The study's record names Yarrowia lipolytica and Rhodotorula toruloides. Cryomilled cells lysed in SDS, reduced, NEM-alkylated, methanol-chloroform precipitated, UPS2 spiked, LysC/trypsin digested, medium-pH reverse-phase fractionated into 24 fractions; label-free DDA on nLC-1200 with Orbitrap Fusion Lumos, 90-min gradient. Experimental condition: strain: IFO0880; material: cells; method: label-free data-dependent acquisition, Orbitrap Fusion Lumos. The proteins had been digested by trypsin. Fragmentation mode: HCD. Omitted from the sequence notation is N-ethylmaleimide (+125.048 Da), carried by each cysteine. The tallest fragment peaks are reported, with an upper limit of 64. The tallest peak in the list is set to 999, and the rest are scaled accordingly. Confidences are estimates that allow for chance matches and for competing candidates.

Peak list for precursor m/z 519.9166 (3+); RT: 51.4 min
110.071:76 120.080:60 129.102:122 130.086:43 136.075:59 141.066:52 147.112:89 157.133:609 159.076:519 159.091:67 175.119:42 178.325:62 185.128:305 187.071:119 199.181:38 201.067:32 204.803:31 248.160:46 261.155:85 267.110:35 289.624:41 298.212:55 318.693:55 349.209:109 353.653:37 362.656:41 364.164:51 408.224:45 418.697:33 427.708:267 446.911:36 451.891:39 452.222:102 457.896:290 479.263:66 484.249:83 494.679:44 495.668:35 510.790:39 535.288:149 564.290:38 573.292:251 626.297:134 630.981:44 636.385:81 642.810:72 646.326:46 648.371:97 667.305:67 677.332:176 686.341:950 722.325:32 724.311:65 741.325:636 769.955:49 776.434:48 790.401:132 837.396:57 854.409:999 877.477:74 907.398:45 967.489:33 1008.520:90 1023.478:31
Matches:
#1 DAPEHMTQLWTTK (99%)
Intensity explained: 42%
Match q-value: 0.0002
Measured neutral mass: 1556.728 Da
Order not shown by the fragments: D1-A2, P3-E4
Peak annotations:
110.071 76 immonium H
120.080 60 none
129.102 122 y1-H2O
130.086 43 y1-NH3
136.075 59 none
141.066 52 none
147.112 89 y1
157.133 609 none
159.076 519 a2
159.091 67 immonium W
175.119 42 none
178.325 62 none
185.128 305 none
187.071 119 b2
199.181 38 none
201.067 32 none
204.803 31 none
248.160 46 y2
261.155 85 none
267.110 35 none
289.624 41 none
298.212 55 none
318.693 55 none
349.209 109 y3
353.653 37 none
362.656 41 none
364.164 51 int(PEH)
408.224 45 none
418.697 33 none
427.708 267 none
446.911 36 none
451.891 39 none
452.222 102 none
457.896 290 y11^3
479.263 66 none
484.249 83 none
494.679 44 none
495.668 35 none
510.790 39 none
535.288 149 y4
564.290 38 y9-H2O^2
573.292 251 y9^2
626.297 134 none
630.981 44 none
636.385 81 none
642.810 72 none
646.326 46 none
648.371 97 y5
667.305 67 none
677.332 176 y11-H2O^2
686.341 950 y11^2
722.325 32 none
724.311 65 int(PEHMTQ)
741.325 636 none
769.955 49 none
776.434 48 y6
790.401 132 none
837.396 57 none
854.409 999 none
877.477 74 y7
907.398 45 none
967.489 33 none
1008.520 90 y8
1023.478 31 none